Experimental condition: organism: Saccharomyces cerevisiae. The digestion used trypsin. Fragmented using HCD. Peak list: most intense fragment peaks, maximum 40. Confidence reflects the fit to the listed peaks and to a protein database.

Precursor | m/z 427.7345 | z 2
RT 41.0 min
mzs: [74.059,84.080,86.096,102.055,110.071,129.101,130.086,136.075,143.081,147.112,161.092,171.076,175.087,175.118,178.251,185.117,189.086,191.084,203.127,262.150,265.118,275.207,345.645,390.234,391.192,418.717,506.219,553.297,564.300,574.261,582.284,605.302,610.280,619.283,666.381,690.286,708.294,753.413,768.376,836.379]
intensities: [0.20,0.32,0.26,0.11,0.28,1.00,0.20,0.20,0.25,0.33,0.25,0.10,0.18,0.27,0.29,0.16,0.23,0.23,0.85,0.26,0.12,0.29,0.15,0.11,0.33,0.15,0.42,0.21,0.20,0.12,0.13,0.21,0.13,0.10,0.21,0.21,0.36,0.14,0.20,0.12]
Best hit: TSLYDKK, very strong
Modified residues: none | Formula: C38H63N9O13 | Mass error: -0.1 ppm | Cleavages seen: 6 of 6 | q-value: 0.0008 | Measured neutral mass: 853.454 Da
Labelled peaks:
y1-H2O 129.101
y1 147.112
imm K-NH3 84.080
y2 275.207
imm L/I 86.096
a2 161.092
b2 189.086
y5 666.381
y4 553.297
imm Y 136.075
a1 74.059
y1-NH3 130.086
y6 753.413
y3 390.234
b2-H2O 171.076